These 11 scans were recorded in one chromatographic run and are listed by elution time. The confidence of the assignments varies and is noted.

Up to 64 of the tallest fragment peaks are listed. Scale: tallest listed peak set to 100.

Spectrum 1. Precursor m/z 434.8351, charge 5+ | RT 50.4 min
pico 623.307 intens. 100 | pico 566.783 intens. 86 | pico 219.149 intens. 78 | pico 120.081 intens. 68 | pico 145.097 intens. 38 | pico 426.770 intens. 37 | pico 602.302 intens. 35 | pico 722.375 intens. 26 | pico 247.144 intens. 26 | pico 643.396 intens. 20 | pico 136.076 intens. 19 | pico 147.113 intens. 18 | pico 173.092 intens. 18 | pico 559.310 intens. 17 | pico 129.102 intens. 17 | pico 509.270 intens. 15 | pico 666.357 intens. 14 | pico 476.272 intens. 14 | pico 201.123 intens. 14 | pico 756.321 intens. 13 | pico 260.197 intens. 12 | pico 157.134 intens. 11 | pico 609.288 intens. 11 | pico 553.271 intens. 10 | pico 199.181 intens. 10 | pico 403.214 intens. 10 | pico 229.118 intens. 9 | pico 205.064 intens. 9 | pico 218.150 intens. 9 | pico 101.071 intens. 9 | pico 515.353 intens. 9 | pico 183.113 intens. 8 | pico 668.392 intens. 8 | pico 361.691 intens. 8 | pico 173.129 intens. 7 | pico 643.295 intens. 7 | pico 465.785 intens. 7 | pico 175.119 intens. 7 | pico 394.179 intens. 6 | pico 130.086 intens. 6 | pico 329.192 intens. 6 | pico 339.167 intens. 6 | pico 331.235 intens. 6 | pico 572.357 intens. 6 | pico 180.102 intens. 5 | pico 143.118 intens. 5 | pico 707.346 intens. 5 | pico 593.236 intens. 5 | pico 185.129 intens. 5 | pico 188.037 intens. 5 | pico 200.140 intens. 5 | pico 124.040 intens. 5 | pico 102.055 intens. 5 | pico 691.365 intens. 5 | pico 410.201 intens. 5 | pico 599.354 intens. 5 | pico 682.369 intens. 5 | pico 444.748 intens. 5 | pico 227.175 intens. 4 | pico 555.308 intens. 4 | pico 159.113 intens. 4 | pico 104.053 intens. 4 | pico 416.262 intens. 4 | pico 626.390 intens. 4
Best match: not identified

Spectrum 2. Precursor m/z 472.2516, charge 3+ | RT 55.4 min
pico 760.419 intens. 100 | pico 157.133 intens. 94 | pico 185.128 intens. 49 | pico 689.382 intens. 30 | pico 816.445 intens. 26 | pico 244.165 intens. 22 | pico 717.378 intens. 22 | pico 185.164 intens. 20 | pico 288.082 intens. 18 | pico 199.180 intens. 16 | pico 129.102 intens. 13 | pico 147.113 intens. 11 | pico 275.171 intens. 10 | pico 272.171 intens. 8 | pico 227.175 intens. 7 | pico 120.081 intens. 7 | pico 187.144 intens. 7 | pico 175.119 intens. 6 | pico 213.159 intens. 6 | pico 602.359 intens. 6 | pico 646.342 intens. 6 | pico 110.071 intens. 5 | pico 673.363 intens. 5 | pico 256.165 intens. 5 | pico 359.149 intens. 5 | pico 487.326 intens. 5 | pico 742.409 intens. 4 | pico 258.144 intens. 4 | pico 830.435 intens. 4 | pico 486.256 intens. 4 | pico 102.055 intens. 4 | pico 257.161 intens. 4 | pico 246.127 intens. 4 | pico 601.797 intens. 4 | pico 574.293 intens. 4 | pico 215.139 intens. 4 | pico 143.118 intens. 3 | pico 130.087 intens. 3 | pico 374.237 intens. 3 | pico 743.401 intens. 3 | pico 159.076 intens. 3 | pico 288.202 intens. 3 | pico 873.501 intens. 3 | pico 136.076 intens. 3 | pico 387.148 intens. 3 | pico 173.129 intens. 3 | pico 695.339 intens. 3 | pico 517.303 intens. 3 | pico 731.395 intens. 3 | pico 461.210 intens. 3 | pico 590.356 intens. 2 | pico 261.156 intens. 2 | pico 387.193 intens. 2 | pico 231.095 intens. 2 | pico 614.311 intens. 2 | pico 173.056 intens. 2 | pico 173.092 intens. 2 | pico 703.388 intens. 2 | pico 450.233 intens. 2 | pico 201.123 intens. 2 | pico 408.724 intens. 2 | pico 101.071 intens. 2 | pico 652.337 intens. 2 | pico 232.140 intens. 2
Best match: unknown

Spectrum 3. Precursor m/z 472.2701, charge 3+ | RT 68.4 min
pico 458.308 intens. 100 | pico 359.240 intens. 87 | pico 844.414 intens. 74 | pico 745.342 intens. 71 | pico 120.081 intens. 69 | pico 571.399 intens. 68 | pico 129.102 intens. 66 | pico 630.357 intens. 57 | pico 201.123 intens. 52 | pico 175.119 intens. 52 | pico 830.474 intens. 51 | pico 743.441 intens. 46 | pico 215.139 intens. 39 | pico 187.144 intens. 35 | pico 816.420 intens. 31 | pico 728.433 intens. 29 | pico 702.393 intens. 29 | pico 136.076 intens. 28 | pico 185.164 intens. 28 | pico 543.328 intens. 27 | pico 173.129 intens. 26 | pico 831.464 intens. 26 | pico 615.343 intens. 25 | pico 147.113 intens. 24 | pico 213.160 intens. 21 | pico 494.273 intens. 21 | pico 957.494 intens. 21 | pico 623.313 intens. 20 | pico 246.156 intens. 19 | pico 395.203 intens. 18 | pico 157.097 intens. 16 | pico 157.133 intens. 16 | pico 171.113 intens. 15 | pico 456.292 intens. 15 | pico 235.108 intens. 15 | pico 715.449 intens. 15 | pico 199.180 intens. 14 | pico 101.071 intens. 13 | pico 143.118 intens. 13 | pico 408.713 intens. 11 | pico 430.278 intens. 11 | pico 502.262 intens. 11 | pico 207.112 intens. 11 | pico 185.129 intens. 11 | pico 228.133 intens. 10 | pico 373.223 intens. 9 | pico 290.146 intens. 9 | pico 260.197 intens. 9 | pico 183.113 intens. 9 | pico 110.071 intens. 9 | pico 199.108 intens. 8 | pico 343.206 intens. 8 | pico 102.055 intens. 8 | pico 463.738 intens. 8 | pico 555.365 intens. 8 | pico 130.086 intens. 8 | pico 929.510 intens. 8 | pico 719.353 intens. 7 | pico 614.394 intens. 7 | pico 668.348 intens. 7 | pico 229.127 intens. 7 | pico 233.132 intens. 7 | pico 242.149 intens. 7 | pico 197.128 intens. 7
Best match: LDRDTSGVLVIAR 0.95
Modifications: none
Elemental formula: C60H107N19O20
Order taken from the database: L1-G7
Labelled peaks: 175.12 is y1, 201.12 is a2, 229.13 is y2-NH3, 246.16 is y2, 359.24 is y3, 458.31 is y4, 571.40 is y5, 745.34 is b7, 816.42 is a8, 844.41 is b8, 929.51 is a9, 957.49 is b9
Likely also present: ISISSPIAR, charge 2, m/z 472.28; its peaks: 456.29 is y4, 543.33 is y5, 630.36 is y6, 743.44 is y7, 830.47 is y8

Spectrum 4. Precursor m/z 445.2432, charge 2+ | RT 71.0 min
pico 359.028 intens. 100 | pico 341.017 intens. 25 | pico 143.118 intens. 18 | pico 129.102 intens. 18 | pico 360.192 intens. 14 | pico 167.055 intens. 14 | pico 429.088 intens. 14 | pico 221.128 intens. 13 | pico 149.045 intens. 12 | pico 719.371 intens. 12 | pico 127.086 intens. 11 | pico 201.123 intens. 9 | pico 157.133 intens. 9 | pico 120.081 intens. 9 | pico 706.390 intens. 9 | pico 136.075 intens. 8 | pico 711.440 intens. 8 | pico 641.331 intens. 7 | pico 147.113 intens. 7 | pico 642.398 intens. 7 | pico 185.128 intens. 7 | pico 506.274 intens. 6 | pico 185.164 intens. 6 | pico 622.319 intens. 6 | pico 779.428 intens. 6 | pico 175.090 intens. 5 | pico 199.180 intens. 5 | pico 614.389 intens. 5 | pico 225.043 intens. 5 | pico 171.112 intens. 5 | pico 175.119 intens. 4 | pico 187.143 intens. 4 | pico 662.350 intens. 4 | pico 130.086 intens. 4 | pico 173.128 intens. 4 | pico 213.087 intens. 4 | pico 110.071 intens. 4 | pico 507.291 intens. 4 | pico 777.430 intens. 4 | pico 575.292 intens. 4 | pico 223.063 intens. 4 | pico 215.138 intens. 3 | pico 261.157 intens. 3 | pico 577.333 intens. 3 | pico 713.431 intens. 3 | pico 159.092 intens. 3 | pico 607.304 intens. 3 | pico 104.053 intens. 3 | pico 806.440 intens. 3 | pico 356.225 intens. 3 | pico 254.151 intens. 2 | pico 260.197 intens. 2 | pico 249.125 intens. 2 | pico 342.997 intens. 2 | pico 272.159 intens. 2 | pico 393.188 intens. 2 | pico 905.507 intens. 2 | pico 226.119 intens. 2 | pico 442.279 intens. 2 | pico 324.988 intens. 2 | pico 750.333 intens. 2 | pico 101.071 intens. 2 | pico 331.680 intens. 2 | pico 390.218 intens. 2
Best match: GLPDFVNK 0.75
Labelled peaks: 120.08 is Imm-F, 129.10 is y1-H2O, 130.09 is y1-NH3, 143.12 is a2, 147.11 is y1, 171.11 is b2, 254.15 is y4 2+, 261.16 is y2, 360.19 is y6 2+, 507.29 is y4, 622.32 is y5, 719.37 is y6
Likely also present: LASIIAM[Oxidation]R, charge 2, m/z 445.76; its peaks: 175.12 is y1, 185.13 is b2, 272.16 is b3, 393.19 is y3, 506.27 is y4, 706.39 is y6, 777.43 is y7

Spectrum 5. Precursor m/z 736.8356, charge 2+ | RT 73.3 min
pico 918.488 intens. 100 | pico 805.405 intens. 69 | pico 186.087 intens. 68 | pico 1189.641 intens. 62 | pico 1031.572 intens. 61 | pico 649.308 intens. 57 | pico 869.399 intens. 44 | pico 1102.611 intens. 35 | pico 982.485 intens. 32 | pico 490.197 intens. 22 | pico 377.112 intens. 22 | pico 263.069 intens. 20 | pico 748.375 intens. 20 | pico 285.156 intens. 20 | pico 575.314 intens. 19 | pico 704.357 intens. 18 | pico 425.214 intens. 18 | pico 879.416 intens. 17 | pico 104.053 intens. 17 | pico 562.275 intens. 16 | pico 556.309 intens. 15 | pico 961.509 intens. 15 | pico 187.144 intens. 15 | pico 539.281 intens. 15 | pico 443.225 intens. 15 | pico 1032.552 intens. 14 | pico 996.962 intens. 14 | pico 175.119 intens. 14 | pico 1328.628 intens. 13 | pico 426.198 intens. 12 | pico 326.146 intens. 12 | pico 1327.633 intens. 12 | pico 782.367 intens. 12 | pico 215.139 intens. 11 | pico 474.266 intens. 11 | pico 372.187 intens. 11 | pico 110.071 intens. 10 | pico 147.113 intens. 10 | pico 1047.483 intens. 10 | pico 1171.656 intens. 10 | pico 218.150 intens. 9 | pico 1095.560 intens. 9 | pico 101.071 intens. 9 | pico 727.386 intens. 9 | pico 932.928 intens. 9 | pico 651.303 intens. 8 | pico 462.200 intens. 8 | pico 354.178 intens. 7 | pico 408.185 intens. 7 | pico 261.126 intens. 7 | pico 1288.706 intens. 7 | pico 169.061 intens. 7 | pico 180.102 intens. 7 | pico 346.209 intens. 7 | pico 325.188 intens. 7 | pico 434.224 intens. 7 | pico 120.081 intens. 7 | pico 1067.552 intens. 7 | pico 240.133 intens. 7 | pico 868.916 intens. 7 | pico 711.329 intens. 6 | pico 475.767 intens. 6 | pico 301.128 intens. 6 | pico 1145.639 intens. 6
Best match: not identified
Seems to contain ions of: ANVSAIITETGAAGAK, charge 2, m/z 737.40; its peaks: 147.11 is y1, 186.09 is b2, 218.15 is y2, 285.16 is b3, 346.21 is y4, 372.19 is b4, 443.23 is b5, 474.27 is y6, 556.31 is b6, 575.31 is y7, 704.36 is y8, 805.41 is y9, 918.49 is y10, 1031.57 is y11, 1102.61 is y12, 1189.64 is y13, 1288.71 is y14

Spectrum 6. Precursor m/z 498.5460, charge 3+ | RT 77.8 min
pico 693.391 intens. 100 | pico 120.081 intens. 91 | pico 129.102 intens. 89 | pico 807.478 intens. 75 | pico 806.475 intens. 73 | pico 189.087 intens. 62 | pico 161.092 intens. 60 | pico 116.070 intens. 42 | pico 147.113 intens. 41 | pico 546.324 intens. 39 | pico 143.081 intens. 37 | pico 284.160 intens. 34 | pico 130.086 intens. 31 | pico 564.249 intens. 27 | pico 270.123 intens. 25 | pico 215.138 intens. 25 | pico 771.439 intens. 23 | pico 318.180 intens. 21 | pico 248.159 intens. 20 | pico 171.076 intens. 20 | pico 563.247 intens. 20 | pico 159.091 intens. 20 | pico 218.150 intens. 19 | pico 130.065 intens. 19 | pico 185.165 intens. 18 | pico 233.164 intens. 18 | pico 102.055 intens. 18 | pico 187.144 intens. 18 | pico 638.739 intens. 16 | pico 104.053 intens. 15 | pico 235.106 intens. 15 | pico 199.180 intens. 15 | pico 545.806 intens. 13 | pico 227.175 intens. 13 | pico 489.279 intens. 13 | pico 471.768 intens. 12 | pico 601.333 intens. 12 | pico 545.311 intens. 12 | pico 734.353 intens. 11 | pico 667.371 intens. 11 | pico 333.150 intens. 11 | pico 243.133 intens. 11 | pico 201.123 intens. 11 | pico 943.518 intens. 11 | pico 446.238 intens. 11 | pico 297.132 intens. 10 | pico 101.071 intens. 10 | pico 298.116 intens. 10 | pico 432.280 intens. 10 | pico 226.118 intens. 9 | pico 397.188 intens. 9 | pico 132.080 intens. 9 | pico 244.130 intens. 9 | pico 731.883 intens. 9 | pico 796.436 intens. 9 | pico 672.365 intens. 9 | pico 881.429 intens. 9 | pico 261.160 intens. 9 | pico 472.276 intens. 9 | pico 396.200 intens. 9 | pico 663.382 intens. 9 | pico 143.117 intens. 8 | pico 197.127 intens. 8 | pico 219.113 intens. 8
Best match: none found

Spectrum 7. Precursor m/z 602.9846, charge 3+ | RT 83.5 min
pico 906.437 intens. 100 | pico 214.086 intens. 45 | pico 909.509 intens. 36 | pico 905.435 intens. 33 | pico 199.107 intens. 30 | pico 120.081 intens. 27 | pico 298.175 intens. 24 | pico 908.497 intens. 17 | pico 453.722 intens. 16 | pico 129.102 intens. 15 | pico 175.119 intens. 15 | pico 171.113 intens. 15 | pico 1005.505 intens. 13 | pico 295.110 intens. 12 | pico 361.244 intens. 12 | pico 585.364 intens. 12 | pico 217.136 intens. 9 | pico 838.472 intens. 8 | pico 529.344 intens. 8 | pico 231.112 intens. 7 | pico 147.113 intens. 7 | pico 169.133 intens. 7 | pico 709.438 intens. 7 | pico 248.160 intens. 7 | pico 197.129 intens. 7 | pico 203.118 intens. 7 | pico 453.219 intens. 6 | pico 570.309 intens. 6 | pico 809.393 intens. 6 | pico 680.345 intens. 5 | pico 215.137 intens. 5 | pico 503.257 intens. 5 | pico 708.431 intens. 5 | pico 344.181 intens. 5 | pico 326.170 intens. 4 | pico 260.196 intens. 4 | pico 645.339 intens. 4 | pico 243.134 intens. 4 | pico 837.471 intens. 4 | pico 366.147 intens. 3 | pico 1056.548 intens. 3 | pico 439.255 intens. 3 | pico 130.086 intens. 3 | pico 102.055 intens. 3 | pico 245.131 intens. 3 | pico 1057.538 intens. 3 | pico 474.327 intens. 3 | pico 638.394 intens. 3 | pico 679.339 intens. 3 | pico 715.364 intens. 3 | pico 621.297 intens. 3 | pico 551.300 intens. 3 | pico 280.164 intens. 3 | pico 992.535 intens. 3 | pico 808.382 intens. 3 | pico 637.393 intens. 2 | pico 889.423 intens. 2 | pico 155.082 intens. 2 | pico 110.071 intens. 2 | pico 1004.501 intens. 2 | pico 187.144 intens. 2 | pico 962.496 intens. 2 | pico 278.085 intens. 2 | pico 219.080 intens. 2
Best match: unassigned
Seems to contain ions of: FM[Oxidation]AEAYILTK, charge 2, m/z 601.81; its peaks: 147.11 is y1, 248.16 is y2, 295.11 is b2, 361.24 is y3, 366.15 is b3, 474.33 is y4, 637.39 is y5, 708.43 is y6, 837.47 is y7

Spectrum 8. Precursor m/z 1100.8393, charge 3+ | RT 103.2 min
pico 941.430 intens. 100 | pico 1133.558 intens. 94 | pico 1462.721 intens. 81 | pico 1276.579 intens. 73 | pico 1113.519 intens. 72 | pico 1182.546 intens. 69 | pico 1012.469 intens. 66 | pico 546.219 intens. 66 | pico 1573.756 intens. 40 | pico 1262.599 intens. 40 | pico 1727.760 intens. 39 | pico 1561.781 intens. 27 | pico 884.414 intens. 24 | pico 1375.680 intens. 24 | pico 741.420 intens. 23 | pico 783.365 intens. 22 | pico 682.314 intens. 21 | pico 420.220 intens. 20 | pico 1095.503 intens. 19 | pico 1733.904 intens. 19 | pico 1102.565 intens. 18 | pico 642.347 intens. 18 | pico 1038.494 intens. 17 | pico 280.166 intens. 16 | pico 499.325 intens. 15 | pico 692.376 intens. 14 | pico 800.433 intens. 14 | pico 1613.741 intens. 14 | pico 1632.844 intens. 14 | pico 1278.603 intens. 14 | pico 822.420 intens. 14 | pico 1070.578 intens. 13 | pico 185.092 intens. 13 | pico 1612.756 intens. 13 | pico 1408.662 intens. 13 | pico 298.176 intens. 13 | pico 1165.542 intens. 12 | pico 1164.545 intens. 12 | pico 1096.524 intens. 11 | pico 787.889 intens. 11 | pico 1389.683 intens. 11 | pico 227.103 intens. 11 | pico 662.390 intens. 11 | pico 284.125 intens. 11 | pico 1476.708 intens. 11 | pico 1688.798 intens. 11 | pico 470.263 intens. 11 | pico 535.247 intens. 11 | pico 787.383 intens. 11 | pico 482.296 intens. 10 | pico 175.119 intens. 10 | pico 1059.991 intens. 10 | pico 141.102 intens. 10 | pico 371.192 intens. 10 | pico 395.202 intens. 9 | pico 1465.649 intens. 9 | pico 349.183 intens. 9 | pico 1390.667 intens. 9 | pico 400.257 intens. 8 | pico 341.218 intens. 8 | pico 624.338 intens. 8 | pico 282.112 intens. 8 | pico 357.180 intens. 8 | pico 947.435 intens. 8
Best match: unassigned

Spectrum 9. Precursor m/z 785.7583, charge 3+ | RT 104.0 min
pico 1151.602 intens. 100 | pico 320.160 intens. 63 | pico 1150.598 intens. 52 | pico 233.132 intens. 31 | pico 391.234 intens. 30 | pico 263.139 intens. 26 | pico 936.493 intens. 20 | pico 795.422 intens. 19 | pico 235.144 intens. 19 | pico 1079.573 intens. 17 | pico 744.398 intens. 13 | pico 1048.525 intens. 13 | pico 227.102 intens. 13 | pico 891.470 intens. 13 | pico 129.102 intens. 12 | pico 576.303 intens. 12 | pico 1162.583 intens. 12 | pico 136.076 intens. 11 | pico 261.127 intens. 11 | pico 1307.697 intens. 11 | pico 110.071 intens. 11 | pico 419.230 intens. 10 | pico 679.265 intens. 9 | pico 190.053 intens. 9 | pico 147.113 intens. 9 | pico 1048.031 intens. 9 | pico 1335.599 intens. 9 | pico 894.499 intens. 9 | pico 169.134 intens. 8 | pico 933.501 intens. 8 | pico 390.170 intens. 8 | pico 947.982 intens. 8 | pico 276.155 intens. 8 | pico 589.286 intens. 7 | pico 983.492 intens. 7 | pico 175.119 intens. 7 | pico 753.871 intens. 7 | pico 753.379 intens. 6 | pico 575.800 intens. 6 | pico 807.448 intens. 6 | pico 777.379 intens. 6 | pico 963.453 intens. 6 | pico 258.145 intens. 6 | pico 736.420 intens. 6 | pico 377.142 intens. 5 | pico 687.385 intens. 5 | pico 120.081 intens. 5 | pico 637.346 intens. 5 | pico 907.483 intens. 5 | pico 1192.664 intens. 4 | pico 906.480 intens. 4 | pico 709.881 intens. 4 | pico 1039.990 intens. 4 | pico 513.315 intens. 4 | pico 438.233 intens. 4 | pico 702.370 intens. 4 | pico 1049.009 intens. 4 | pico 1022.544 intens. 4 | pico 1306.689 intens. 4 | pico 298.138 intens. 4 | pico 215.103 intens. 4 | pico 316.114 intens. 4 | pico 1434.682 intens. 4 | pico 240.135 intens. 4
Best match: unknown
Seems to contain ions of: WIHSIVAEPEIGQVYEGTVVK, charge 3, m/z 785.42; its peaks: 147.11 is y1, 637.35 is b5, 795.42 is y7, 807.45 is b7, 894.50 is y8, 936.49 is b8, 1079.57 is y10, 1162.58 is b10, 1192.66 is y11

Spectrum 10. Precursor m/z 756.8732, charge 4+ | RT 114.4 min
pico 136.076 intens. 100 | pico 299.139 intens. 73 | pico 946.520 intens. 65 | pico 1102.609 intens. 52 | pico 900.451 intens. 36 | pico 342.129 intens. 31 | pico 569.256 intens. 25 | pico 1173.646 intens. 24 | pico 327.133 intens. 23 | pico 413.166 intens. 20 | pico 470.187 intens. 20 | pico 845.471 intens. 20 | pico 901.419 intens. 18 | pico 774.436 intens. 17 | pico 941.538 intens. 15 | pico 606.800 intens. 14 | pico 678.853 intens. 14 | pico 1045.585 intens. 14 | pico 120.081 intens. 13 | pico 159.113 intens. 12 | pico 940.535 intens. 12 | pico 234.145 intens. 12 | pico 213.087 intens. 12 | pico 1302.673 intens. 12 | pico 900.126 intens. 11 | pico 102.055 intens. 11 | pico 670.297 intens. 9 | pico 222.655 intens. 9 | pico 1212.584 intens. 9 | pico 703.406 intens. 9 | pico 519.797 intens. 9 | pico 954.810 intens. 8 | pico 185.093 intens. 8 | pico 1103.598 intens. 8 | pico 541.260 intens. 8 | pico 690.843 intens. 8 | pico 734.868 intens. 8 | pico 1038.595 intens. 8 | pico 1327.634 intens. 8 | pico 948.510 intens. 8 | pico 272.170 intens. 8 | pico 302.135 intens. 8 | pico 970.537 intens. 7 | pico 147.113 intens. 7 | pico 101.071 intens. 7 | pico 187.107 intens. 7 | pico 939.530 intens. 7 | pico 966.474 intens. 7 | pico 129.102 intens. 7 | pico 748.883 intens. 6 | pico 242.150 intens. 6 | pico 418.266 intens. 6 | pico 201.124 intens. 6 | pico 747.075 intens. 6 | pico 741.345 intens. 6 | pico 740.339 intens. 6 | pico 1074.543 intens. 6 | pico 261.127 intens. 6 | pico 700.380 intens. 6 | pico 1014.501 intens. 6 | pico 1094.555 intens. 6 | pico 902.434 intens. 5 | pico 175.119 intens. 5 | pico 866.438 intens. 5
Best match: YYTEDDVPRDLTSLGAGIAEMPADLRR 0.60
Labelled peaks: 102.06 is Imm-E, 136.08 is Imm-Y, 175.12 is y1, 222.66 is y3 2+, 242.15 is internal LGA, 299.14 is a2, 327.13 is b2, 678.85 is y13 2+, 866.44 is y24 3+, 900.13 is y25 3+

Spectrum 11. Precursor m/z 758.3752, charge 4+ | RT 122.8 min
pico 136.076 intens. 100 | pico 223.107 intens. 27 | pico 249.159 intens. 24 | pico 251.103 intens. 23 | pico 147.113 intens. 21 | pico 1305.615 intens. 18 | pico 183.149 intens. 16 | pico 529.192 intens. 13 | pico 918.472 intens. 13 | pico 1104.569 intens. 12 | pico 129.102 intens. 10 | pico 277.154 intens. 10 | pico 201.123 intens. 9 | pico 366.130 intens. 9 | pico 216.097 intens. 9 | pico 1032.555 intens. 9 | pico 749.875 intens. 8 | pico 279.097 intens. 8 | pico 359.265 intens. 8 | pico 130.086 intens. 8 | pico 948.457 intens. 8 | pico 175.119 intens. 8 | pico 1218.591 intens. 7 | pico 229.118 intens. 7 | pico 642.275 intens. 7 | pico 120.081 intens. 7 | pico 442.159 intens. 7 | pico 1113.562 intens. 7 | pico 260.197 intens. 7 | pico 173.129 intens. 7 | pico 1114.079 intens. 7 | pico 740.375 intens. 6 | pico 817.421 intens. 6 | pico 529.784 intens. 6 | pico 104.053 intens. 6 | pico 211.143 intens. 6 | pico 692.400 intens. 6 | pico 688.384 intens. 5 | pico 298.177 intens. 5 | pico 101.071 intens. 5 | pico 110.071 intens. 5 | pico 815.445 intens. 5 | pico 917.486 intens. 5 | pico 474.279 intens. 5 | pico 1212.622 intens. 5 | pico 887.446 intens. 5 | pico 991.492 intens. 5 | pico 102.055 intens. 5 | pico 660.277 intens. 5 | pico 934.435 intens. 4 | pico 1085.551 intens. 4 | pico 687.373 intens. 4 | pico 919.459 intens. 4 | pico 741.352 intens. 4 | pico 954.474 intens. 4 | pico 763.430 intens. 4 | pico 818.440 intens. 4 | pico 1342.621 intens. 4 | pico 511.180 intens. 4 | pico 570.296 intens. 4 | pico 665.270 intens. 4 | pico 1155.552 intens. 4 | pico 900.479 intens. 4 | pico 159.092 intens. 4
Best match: YSYDYLGGGPDTLKDLVDGTHAFADVLK 0.90
Modifications: none
Elemental formula: C138H204N32O45
Order taken from the database: Y1-S2, Y3-D4, Y5-L6, G7-D18, G19-H21, F23-D25
Labelled peaks: 110.07 is Imm-H, 120.08 is Imm-F, 129.10 is y1-H2O, 130.09 is y1-NH3, 136.08 is Imm-Y, 147.11 is y1, 201.12 is internal DL-CO, 223.11 is a2, 229.12 is internal DL, 249.16 is internal YL-CO, 251.10 is b2, 260.20 is y2, 277.15 is internal YL, 279.10 is internal YD, 359.27 is y3, 366.13 is internal SYD, 442.16 is internal YDY, 511.18 is b4-H2O, 529.19 is b4, 529.78 is y10 2+, 692.40 is y6, 763.43 is y7, 1104.57 is y22-H2O 2+, 1113.56 is y22 2+

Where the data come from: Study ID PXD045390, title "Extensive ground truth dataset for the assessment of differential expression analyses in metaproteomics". Proteolytic enzyme: trypsin. Instrument and fragmentation method: Orbitrap Exploris 480, HCD.